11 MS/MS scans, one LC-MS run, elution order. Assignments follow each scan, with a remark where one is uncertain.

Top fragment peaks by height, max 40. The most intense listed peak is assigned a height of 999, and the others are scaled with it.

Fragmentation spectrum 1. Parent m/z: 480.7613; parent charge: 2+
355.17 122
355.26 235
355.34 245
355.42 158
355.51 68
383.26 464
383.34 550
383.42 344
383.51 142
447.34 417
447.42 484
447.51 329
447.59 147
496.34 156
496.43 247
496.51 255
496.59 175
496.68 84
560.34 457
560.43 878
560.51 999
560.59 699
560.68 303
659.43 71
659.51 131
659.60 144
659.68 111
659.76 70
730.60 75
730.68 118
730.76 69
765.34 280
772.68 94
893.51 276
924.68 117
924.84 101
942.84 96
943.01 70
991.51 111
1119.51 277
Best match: ETAVIWNK (prob. 0.90)
Mods: none; Monoisotopic mass: 959.5076 Da; Mass error: +0.4 ppm; Observed mass: 959.508 Da
Annotated peaks: 383.34 [b4-H2O] | 447.42 [y3] | 496.51 [b5-H2O] | 560.51 [y4] | 659.60 [y5] | 730.68 [y6]

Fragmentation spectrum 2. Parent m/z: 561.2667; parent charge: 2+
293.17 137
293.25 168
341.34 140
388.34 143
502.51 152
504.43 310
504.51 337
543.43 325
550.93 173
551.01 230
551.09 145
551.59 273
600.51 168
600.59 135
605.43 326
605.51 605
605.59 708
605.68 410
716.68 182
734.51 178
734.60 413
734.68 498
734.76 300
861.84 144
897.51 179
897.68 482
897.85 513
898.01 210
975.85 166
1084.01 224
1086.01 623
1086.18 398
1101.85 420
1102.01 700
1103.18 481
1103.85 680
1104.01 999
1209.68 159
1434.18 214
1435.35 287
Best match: (pyro)-QLYETYGHK (prob. 0.90)
Mods: cyclisation to pyroglutamate on the N-terminus; Monoisotopic mass: 1120.5189 Da; Mass error: -0.1 ppm; Observed mass: 1120.519 Da
Annotated peaks: 341.34 [y3] | 388.34 [b3] | 504.51 [y4] | 600.51 [b5-H2O] | 605.59 [y5] | 716.68 [y6-H2O] | 734.68 [y6] | 897.85 [y7] | 975.85 [b8]

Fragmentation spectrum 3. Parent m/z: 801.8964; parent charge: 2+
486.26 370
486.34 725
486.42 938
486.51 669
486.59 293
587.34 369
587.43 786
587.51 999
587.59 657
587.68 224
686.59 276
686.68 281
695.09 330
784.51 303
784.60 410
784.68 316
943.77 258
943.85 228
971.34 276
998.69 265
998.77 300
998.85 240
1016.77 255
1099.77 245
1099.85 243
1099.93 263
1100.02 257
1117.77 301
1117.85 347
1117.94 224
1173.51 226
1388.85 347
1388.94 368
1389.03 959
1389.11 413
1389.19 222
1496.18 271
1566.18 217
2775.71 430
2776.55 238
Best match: TISDNEEQVTPLEK (prob. 0.90)
Mods: none; Monoisotopic mass: 1601.7784 Da; Mass error: -0.1 ppm; Observed mass: 1601.778 Da
Annotated peaks: 486.42 [y4] | 587.51 [y5] | 686.68 [y6] | 695.09 [y12^2+] | 943.77 [y8] | 998.77 [b9-H2O] | 1016.77 [b9] | 1099.93 [b10-H2O] | 1117.85 [b10] | 1389.03 [y12]

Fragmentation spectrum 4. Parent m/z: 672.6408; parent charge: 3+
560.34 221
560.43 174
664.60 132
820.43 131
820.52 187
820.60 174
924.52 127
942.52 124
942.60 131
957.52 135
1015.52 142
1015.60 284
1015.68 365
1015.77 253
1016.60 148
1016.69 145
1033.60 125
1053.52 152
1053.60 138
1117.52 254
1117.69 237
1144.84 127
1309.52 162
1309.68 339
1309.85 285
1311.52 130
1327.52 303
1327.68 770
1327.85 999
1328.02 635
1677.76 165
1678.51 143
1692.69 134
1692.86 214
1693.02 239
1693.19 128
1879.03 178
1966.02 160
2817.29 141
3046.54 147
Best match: HWSSEQEVYDTHQIEK (prob. 0.60); another sequence or form (prob. 0.40)
Observed mass: 2014.901 Da
Annotated peaks: 1015.60 [y8-H2O] | 1033.60 [y8] | 1693.02 [y14] | 1879.03 [y15]

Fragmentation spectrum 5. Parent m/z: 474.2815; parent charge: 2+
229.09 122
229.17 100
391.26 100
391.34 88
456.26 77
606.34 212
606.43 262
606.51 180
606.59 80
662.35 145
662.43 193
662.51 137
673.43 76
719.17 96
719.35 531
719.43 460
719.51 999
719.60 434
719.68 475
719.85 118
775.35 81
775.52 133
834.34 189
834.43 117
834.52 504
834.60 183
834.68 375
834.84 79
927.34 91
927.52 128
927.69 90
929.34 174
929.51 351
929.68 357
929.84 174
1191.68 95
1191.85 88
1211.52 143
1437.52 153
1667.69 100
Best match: IDLSKPFK (prob. 0.90)
Mods: none; Monoisotopic mass: 946.5488 Da; Mass error: -0.3 ppm; Observed mass: 946.548 Da
Annotated peaks: 229.09 [b2] | 391.26 [y3] | 606.43 [y5] | 719.51 [y6] | 834.52 [y7]

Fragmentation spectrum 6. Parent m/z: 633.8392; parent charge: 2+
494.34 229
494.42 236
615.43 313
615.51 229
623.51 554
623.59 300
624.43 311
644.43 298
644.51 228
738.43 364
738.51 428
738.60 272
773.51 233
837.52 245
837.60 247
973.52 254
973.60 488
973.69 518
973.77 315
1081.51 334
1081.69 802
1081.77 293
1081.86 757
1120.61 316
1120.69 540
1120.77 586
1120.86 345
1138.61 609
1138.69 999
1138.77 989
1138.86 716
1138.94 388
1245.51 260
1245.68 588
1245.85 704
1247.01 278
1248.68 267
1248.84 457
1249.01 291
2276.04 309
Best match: KGPFVDESLFK (prob. 0.99)
Mods: none; Monoisotopic mass: 1265.6656 Da; Mass error: -1.4 ppm; Observed mass: 1265.664 Da
Annotated peaks: 494.42 [y4] | 623.51 [y5] | 644.43 [b6] | 738.51 [y6] | 773.51 [b7] | 837.60 [y7] | 973.69 [b9] | 1081.69 [y9] | 1120.77 [b10] | 1138.69 [y10]

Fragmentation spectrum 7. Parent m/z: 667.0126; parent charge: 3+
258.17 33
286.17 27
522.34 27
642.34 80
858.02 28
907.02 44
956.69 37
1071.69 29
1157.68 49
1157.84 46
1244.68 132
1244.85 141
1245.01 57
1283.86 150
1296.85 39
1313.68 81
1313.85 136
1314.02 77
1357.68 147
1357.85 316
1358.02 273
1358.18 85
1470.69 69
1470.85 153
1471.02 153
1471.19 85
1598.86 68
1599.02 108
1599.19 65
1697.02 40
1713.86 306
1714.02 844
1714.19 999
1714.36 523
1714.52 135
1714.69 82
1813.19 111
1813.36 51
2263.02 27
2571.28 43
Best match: WVDQIISNSPELADQKR (prob. 0.99)
Mods: none; Monoisotopic mass: 1998.0171 Da; Mass error: -0.5 ppm; Observed mass: 1998.016 Da
Annotated peaks: 258.17 [a2] | 286.17 [b2] | 642.34 [b5] | 907.02 [y16^2+] | 1157.68 [y10] | 1244.85 [y11] | 1357.85 [y12] | 1471.02 [y13] | 1599.02 [y14] | 1697.02 [b15] | 1714.19 [y15] | 1813.19 [y16]

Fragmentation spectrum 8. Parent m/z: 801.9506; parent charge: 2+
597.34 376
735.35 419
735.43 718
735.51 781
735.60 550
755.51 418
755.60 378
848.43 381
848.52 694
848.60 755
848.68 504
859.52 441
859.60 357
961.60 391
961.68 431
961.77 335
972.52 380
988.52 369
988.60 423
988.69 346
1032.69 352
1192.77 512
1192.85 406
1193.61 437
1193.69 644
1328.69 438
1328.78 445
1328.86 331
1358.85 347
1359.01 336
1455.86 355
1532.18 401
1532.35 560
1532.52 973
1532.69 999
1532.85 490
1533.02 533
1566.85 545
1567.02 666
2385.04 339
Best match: LINETAIISVVSSEK (prob. 0.90)
Mods: none; Monoisotopic mass: 1601.8876 Da; Mass error: -0.6 ppm; Observed mass: 1601.887 Da
Annotated peaks: 735.51 [y7] | 755.51 [b7] | 848.60 [y8] | 961.68 [y9] | 1032.69 [y10]

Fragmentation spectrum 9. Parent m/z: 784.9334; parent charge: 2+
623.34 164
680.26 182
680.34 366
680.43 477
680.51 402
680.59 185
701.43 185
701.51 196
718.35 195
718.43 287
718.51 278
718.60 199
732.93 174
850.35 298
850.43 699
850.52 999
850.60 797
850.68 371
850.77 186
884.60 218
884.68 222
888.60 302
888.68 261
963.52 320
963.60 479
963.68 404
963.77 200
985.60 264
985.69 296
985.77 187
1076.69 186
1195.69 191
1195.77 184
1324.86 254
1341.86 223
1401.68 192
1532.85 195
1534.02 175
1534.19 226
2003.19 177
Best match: NIDQIQQELINLK (prob. 0.60); LTNYLIGLGFNNTK via the M+1 peak (prob. 0.20); another sequence or form (prob. 0.20)
Observed mass: 1567.852 Da
Annotated peaks for the leading candidate: 985.69 [y8] | 1195.69 [b10] | 1324.86 [y11-NH3] | 1341.86 [y11]

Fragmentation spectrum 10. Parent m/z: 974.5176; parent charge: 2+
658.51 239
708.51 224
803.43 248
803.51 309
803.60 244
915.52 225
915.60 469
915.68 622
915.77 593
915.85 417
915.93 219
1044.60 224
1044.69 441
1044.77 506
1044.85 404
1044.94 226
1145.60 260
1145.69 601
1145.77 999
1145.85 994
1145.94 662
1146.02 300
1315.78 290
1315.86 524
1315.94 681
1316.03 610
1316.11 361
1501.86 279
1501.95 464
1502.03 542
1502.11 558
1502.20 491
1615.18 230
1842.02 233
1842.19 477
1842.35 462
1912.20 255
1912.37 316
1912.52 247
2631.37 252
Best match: FADIGEGLTEGTVAEVLVK (prob. 0.90)
Mods: none; Monoisotopic mass: 1947.0201 Da; Mass error: +0.3 ppm; Observed mass: 1947.021 Da
Annotated peaks: 658.51 [y6] | 803.51 [b8] | 915.68 [y9] | 1044.77 [y10] | 1145.77 [y11] | 1315.94 [y13] | 1502.11 [y15] | 1615.18 [y16]

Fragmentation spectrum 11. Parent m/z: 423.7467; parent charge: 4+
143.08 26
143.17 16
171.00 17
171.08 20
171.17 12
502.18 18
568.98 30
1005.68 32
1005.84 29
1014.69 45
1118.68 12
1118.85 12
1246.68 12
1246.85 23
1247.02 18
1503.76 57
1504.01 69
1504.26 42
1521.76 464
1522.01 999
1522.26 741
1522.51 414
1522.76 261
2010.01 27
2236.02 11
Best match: GIGSMGAIINRIFKSK (prob. 0.90)
Mods: none; Monoisotopic mass: 1690.9552 Da; Mass error: +1.4 ppm; Observed mass: 1690.958 Da
Annotated peaks: 143.08 [a2] | 171.08 [b2] | 1005.68 [y8] | 1118.68 [y9] | 1246.85 [y11] | 1504.01 [y14-H2O] | 1522.01 [y14]

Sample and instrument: The study covers Mycoplasmoides genitalium G37 and Mycoplasma mycoides subsp. capri str. GM12. Sample details: strain: JCVI-Syn3A; material: membrane-enriched cell fraction; genotype: synthetic minimal genome; medium: SP4 medium with 3 mg/mL maltose; time: stationary phase; extract: trypsin/Lys-C digest, C18 cleanup. Enzyme used for proteolysis: trypsin. Tandem mass spectra were obtained on LTQ Orbitrap Velos Pro. Fragments were measured at unit resolution, so match them within 0.5 m/z.